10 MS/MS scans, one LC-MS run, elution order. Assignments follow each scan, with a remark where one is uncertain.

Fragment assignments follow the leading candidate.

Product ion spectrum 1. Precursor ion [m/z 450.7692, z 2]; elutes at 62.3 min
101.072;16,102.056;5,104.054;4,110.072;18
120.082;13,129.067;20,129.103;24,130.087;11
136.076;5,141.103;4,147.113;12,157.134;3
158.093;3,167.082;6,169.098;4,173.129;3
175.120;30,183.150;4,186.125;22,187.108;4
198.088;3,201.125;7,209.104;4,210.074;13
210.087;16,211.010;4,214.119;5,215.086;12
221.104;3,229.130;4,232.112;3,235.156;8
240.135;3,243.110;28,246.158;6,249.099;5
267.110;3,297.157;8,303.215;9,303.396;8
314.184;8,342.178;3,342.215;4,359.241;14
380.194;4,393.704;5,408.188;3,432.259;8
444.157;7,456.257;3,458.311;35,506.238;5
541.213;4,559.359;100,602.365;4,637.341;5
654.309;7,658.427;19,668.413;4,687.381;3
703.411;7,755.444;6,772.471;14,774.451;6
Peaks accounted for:
175.12  y1+
246.16  y2+
359.24  y3+
458.31  y4+
559.36  y5+
658.43  y6+
772.47  y7+
129.07  b2+
243.11  b3+
342.18  b4+
158.09  y1-NH3+
229.13  y2-NH3+
342.22  y3-NH3+
755.44  y7-NH3+
101.07  a2+
314.18  a4+
173.13  internal VT-CO
186.13  internal NV-CO
201.13  internal VT
214.12  internal NV
Interpretation: GANVTVIAR
Confidence: 99%
Alternative assignments: nothing close
Measured neutral mass: 899.524 Da

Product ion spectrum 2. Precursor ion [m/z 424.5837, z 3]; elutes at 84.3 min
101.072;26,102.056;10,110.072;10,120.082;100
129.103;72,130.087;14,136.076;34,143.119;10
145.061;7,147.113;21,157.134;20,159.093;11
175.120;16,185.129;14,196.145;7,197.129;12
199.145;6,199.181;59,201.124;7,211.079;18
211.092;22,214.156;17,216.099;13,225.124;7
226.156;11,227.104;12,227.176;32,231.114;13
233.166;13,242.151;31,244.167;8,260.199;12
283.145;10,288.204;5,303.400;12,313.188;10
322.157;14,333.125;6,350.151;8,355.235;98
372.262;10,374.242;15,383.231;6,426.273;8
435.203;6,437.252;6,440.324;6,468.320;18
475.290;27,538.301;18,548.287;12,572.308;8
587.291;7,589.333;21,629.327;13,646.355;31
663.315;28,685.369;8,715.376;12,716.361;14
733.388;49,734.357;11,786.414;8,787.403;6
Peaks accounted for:
147.11  y1+
260.20  y2+
374.24  y3+
475.29  y4+
589.33  y5+
646.36  y6+
733.39  y7+
227.18  b2+
355.24  b3+
468.32  b4+
129.10  y1-H2O+
130.09  y1-NH3+
572.31  y5-NH3+
629.33  y6-NH3+
715.38  y7-H2O+
716.36  y7-NH3+
786.41  y8-H2O+
787.40  y8-NH3+
199.18  a2+
440.32  a4+
216.10  internal ASG
313.19  internal QLA
426.27  internal IQLA
101.07  imm(Q)
Interpretation: LIQLASGNTNLK
Confidence: 99%
Alternative assignments: nothing close
Measured neutral mass: 1270.729 Da

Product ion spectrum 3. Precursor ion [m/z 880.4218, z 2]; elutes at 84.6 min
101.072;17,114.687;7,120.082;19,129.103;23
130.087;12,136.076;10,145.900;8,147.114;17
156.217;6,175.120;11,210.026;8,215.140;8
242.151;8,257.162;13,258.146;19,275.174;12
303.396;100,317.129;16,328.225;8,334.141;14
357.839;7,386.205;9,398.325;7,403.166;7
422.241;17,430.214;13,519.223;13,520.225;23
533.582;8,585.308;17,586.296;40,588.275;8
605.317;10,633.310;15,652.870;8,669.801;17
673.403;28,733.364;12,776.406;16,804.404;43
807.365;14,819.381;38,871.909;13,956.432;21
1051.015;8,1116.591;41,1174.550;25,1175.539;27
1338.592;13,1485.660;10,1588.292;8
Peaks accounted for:
147.11  y1+
275.17  y2+
422.24  y3+
585.31  y4+
956.43  y7+
1174.55  y9+
586.30  b5+
733.36  b6+
804.40  b7+
1175.54  b10+
588.28  b10++
1338.59  b11+
669.80  b11++
1485.66  b12+
807.37  b13++
129.10  y1-H2O+
130.09  y1-NH3+
257.16  y2-H2O+
258.15  y2-NH3+
776.41  a7+
871.91  precursor-NH3++
334.14  internal DFA
101.07  imm(Q)
120.08  imm(F)
136.08  imm(Y)
Interpretation: KRGEDFAPC(+57.02)NYFQK
Confidence: 99%
Alternative assignments: nothing close
Measured neutral mass: 1758.829 Da

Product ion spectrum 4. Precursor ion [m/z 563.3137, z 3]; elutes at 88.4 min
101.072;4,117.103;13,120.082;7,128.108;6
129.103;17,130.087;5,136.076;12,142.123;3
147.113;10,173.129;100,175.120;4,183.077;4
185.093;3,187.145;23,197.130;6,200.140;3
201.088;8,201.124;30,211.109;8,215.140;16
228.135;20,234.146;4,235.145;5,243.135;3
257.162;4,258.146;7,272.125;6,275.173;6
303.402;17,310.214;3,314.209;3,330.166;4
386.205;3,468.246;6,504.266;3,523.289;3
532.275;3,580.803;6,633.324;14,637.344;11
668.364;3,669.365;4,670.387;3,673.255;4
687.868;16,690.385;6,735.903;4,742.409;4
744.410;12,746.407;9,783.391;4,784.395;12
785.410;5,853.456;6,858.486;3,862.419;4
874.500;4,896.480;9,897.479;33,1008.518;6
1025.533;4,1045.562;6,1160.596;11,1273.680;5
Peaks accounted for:
147.11  y1+
275.17  y2+
532.28  y4+
633.32  y5+
746.41  y6+
874.50  y7+
1045.56  y9+
523.29  y9++
1160.60  y10+
580.80  y10++
1273.68  y11+
637.34  y11++
687.87  y12++
744.41  y13++
201.12  b2+
314.21  b3+
129.10  y1-H2O+
130.09  y1-NH3+
257.16  y2-H2O+
258.15  y2-NH3+
386.21  y3-H2O+
735.90  y13-NH3++
173.13  a2+
187.15  internal IT-CO
197.13  internal IT-H2O
215.14  internal IT
330.17  internal TLD
101.07  imm(Q)
Interpretation: SIITLDGNKLTQEQK
Confidence: 99%
Alternative assignments: nothing close
Measured neutral mass: 1686.919 Da

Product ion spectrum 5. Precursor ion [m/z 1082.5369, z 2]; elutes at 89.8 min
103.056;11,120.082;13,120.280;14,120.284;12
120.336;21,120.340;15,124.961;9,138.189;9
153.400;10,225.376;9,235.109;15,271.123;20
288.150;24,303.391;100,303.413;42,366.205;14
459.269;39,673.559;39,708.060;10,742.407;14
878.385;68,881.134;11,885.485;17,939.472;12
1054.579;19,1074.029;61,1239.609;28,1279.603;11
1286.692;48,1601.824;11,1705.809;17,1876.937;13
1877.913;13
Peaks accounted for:
459.27  y4+
885.49  y8+
1286.69  y11+
1876.94  y17+
288.15  b2+
878.39  b8+
1279.60  b11+
1705.81  b15+
271.12  b2-NH3+
1074.03  precursor-NH3++
235.11  internal FS
120.08  imm(F)
Interpretation: MRPFSGSDC(+57.02)LKPVTEGINR
Confidence: 60%
Alternative assignments: anything else [40%]
Measured neutral mass: 2163.059 Da

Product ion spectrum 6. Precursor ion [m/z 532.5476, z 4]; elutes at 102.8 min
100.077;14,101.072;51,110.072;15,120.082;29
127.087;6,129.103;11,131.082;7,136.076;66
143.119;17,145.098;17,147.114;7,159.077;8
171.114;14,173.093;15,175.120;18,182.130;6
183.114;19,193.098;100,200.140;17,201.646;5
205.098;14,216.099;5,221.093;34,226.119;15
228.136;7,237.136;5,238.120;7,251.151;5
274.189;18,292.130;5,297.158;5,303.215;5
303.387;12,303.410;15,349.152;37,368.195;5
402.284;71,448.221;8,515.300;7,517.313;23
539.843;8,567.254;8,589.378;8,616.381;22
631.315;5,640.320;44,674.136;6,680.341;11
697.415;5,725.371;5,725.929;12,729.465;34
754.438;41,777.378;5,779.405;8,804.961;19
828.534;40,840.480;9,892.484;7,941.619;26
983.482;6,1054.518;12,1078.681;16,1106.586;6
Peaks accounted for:
147.11  y1+
303.22  y2+
402.28  y3+
201.65  y3++
517.31  y4+
616.38  y5+
729.47  y6+
828.53  y7+
941.62  y8+
1078.68  y9+
539.84  y9++
589.38  y10++
697.42  y12++
725.93  y13++
754.44  y14++
804.96  y15++
840.48  y16++
221.09  b2+
349.15  b3+
448.22  b4+
129.10  y1-H2O+
193.10  a2+
131.08  internal TG-CO
143.12  internal VA-CO
145.10  internal AT-CO
159.08  internal TG
171.11  internal VA
173.09  internal AT
200.14  internal QV-CO
216.10  internal TGG
228.14  internal QV
237.14  internal VH
251.15  internal HL
292.13  internal YQ
101.07  imm(Q)
110.07  imm(H)
136.08  imm(Y)
Interpretation: GYQVATGGTDVHLVLVDVRK
Confidence: 99%
Alternative assignments: nothing close
Measured neutral mass: 2126.161 Da

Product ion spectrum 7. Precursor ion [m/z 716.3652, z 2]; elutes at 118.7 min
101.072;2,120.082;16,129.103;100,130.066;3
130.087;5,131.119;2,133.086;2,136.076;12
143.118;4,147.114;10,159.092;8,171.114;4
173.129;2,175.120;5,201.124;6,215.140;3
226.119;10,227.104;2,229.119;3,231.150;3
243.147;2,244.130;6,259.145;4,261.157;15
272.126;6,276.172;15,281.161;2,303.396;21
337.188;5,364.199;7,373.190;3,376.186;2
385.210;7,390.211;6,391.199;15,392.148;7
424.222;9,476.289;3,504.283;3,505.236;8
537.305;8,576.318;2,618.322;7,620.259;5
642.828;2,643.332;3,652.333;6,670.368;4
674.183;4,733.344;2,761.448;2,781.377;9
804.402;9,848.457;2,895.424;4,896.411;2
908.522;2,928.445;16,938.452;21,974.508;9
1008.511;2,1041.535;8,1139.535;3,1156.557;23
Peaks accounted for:
147.11  y1+
261.16  y2+
424.22  y3+
537.31  y4+
652.33  y5+
781.38  y6+
928.45  y7+
1041.54  y8+
1156.56  y9+
642.83  y10++
276.17  b2+
391.20  b3+
504.28  b4+
895.42  b7+
1008.51  b8+
129.10  y1-H2O+
130.09  y1-NH3+
243.15  y2-H2O+
244.13  y2-NH3+
1139.54  y9-NH3+
259.15  b2-NH3+
373.19  b3-H2O+
476.29  a4+
376.19  internal DIF
392.15  internal FED
120.08  imm(F)
136.08  imm(Y)
643.33  y10++ 13C
Interpretation: FKDIFEDLYNK
Confidence: 99%
Alternative assignments: nothing close
Measured neutral mass: 1430.716 Da

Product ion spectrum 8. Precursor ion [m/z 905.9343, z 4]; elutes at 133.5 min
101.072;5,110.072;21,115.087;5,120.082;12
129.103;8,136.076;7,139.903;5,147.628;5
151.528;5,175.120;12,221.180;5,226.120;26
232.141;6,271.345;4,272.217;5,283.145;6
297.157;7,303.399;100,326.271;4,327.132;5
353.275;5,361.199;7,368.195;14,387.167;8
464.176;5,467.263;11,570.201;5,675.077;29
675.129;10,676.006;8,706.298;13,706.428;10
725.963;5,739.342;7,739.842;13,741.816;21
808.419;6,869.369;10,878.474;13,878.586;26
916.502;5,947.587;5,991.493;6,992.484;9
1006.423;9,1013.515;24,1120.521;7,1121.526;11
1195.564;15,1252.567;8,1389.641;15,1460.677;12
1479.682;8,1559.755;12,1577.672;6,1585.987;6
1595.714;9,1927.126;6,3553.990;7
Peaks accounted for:
175.12  y1+
232.14  y2+
706.43  y6+
878.47  y8+
1195.56  y11+
1389.64  y13+
1460.68  y14+
1559.76  y15+
1013.52  y20++
676.01  y20+++
570.20  b5+
869.37  b7+
1006.42  b8+
706.30  b12++
741.82  b13++
1595.71  b14+
297.16  internal PQA
368.20  internal PQAA
467.26  internal PQAAV
101.07  imm(Q)
110.07  imm(H)
120.08  imm(F)
Interpretation: (+42.01)-MDGHSWLHFSNGAIPQAAVVAGHDSDGDTIFIGR
Confidence: 90%
Alternative assignments: nothing close
Measured neutral mass: 3619.708 Da

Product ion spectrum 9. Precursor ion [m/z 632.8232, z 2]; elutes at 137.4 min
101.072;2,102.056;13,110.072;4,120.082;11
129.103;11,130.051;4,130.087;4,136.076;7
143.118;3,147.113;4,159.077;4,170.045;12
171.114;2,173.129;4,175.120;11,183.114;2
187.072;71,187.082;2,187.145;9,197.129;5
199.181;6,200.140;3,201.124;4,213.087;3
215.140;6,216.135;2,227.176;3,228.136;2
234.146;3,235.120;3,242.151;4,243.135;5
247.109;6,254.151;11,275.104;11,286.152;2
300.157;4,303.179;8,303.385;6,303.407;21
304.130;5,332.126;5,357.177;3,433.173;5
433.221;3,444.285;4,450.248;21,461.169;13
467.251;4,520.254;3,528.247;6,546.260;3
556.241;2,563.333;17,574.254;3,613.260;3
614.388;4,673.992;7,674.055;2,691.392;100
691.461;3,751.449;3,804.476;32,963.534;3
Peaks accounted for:
175.12  y1+
303.18  y3+
450.25  y4+
563.33  y5+
691.39  y7+
804.48  y8+
275.10  b2+
332.13  b3+
461.17  b4+
574.25  b5+
286.15  y3-NH3+
433.22  y4-NH3+
556.24  b5-H2O+
613.26  b6-H2O+
247.11  a2+
304.13  a3+
433.17  a4+
546.26  a5+
143.12  internal IG-CO
159.08  internal GE-CO
171.11  internal IG
187.07  internal GE
215.14  internal EI-CO
242.15  internal IGA
243.14  internal EI
300.16  internal GEI
357.18  internal GEIG
101.07  imm(Q)
102.06  imm(E)
120.08  imm(F)
136.08  imm(Y)
Interpretation: (-17.03)-QYGEIGALFGAR
Confidence: 99%
Alternative assignments: nothing close
Measured neutral mass: 1263.632 Da

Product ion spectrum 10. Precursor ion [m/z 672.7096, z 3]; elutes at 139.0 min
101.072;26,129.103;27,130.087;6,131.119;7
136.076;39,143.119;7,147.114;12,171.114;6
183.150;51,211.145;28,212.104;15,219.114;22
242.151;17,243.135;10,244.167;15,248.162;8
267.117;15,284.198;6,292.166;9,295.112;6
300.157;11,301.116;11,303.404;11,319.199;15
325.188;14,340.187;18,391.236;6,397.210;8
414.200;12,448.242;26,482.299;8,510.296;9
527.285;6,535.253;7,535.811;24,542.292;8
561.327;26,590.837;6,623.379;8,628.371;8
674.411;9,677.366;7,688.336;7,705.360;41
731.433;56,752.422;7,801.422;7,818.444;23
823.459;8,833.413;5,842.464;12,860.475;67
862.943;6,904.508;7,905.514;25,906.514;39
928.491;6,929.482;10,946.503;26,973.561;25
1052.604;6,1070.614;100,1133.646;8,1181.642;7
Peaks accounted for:
147.11  y1+
248.16  y2+
319.20  y3+
448.24  y4+
561.33  y5+
674.41  y6+
731.43  y7+
860.48  y8+
973.56  y9+
1070.61  y10+
535.81  y10++
292.17  b2+
535.25  b4+
705.36  b6+
818.44  b7+
946.50  b8+
129.10  y1-H2O+
130.09  y1-NH3+
842.46  y8-H2O+
1052.60  y10-H2O+
1181.64  y11-NH3+
590.84  y11-H2O++
688.34  b6-NH3+
801.42  b7-NH3+
928.49  b8-H2O+
929.48  b8-NH3+
677.37  a6+
143.12  internal GL-CO
171.11  internal GL
183.15  internal PL-CO
211.15  internal PL
242.15  internal LQ
243.14  internal LE
284.20  internal GLL
300.16  internal EGL
301.12  internal NEG
340.19  internal PLE
397.21  internal PLEG
414.20  internal NEGL
510.30  internal PLEGL
623.38  internal PLEGLI
101.07  imm(Q)
136.08  imm(Y)
Interpretation: YKNEGLLQPLEGLIEATK
Confidence: 99%
Alternative assignments: nothing close
Measured neutral mass: 2015.107 Da

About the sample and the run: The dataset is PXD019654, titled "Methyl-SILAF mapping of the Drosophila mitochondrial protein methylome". Species sampled: Drosophila melanogaster. Protease: trypsin. Fragmented using HCD.